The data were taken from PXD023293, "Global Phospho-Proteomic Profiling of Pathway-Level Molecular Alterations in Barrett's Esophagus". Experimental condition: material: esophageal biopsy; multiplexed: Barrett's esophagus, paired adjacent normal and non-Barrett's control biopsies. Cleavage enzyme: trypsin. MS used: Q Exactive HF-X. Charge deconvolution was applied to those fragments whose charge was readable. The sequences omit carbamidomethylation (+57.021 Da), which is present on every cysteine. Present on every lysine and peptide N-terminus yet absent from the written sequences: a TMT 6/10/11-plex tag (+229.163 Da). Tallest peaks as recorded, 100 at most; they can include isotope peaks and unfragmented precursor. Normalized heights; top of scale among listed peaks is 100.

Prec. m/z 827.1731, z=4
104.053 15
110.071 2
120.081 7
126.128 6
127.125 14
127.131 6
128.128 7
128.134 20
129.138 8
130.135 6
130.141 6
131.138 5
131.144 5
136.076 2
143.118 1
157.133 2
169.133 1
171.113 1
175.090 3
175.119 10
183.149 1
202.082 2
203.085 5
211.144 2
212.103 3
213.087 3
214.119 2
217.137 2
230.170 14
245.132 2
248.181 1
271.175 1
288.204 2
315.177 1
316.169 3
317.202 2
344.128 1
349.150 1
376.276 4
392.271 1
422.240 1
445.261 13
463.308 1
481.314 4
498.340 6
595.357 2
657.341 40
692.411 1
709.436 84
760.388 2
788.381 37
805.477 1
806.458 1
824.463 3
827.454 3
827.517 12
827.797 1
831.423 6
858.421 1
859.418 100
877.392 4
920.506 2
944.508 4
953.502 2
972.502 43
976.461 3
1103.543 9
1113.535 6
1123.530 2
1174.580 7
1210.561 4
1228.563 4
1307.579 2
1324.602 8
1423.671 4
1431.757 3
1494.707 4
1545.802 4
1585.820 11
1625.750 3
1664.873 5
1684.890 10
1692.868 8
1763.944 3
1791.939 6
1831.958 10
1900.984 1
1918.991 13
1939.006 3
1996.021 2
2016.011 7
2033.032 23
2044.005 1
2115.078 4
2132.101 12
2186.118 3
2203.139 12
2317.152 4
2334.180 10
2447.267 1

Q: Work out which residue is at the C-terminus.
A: R (arginine).

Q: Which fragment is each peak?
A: y1 +R at 175.119, y2 +I at 288.204, y4 +PL at 498.340, y6 +PN at 709.436, y7 +D at 824.463, y8 +E at 953.502, y9 +C at 1113.535, y10 +D at 1228.563, y11 +K at 1585.820, y12 +V at 1684.890, y13 +F at 1831.958, y14 +S at 1918.991, y15 +N at 2033.032, y16 +V at 2132.101, y17 +A at 2203.139, y18 +M at 2334.180, y19 +I at 2447.267, b1 +S at 317.202, b2 +Q at 445.261, b4 +PD at 657.341, b5 +M at 788.381, b6 +A at 859.418, b7 +I at 972.502, b8 +M at 1103.543, b9 +A at 1174.580, y2-NH3 at 271.175, y4-NH3 at 481.314, y5-NH3 at 595.357, y6-NH3 at 692.411, y7-H2O at 806.458, y10-H2O at 1210.561, y14-H2O at 1900.984, y15-NH3 at 2016.011, y16-NH3 at 2115.078, y17-NH3 at 2186.118, y18-NH3 at 2317.152, a5 at 760.388, a6 at 831.423, a7 at 944.508, internal AV-CO at 143.118, internal AV at 171.113, internal MA-CO at 175.090, internal PL-CO at 183.149, internal NS at 202.082, internal MA at 203.085, internal PL at 211.144, internal PN at 212.103, internal PD at 213.087, internal VN at 214.119, internal IM-CO at 217.137, internal IM at 245.132, internal MAI at 316.169, internal PDM at 344.128, internal NSF at 349.150, internal PNPL at 422.240, M immonium at 104.053, F immonium at 120.081, cleaved tag at 230.170, reporter ion at 126.128, reporter ion at 127.125, reporter ion at 127.131, reporter ion at 128.128, reporter ion at 128.134, reporter ion at 129.138, reporter ion at 130.135, reporter ion at 130.141, reporter ion at 131.138, reporter ion at 131.144

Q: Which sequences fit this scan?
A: SQPDMAIMAVNSFVKDCEDPNPLIR [confident]

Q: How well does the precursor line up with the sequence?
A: Theoretical m/z = 827.1738, thus error = -0.8 ppm.

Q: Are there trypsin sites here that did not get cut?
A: No cut occurred after K15, so the count is 1.

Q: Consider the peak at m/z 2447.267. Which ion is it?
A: It is y19 at m/z 2447.267: the last 19 residues (IMAVNSFVKDCEDPNPLIR), charge 1+.

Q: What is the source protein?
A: AP-2 complex subunit beta (AP2B1, P63010), residues 79 to 103.